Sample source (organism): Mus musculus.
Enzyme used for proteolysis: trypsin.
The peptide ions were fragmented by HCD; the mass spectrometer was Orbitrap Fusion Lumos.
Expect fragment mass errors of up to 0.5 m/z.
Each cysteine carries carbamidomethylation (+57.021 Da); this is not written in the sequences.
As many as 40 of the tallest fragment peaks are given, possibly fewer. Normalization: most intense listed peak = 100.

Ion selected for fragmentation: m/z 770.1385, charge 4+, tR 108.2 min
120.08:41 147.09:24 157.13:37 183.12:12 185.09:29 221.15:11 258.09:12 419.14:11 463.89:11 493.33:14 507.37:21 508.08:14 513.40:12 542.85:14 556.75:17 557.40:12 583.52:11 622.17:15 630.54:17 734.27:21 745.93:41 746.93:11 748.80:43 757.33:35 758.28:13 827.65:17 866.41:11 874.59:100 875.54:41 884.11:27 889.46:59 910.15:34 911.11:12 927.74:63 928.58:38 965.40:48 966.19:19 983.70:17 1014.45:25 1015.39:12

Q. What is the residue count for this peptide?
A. It contains 27 residues.

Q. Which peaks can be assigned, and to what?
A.
- imm. F, 120.08
- y1, 147.09
- a2, 157.13
- b2, 185.09
- y4, 419.14
- b9++, 507.37
- b10++, 556.75
- y15+++, 583.52
- b11++, 630.54
- y13++, 745.93
- y7, 757.33
- y7 iso1, 758.28
- b8, 866.41
- y15++, 874.59
- y23+++, 889.46
- y16++, 910.15
- y24+++, 927.74
- y25+++, 965.40
- y17++, 983.70
- y9, 1014.45
- y9 iso1, 1015.39

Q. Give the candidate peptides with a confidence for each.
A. SPLDLRPSFVFAPCPHELPCPQLNASK (0.99)